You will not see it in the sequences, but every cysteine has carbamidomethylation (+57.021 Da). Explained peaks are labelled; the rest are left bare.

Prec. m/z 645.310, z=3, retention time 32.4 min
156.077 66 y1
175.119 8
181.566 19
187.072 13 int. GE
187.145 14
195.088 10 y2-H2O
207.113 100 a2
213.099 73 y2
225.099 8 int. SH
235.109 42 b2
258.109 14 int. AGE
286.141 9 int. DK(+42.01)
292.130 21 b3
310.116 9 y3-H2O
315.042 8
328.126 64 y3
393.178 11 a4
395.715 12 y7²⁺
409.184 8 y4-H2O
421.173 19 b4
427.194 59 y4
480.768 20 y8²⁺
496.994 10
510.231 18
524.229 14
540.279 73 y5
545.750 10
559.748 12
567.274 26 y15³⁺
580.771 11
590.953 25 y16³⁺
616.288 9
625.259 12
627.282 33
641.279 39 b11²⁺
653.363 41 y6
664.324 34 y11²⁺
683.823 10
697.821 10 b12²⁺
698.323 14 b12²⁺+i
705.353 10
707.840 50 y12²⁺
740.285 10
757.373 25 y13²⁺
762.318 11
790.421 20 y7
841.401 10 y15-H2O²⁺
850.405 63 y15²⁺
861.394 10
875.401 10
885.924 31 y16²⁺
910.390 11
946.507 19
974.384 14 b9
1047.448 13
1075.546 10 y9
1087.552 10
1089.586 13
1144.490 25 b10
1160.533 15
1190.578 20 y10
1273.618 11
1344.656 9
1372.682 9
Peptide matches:
1. YAGEVSHDDK(+42.01)HIIVDGH	0.99
Mods: acetylation on K10
Elemental formula: C84H124N24O29
Cleavages seen: 16 of 16
Organism: Saccharomyces cerevisiae
Measured neutral mass: 1932.908 Da

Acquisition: Taxonomy: Saccharomyces cerevisiae. The study measures how much alanine is wrongly incorporated into yeast proteins when cells express one of 57 alanine tRNAs with altered anticodons. Each strain carries a single-copy plasmid with one tRNA variant under doxycycline induction, and the proteome is analysed by LC-MS/MS to detect substitutions of the codon-specified amino acid by alanine. Digestion was done with trypsin. Instrument: Orbitrap Eclipse; fragmentation: HCD.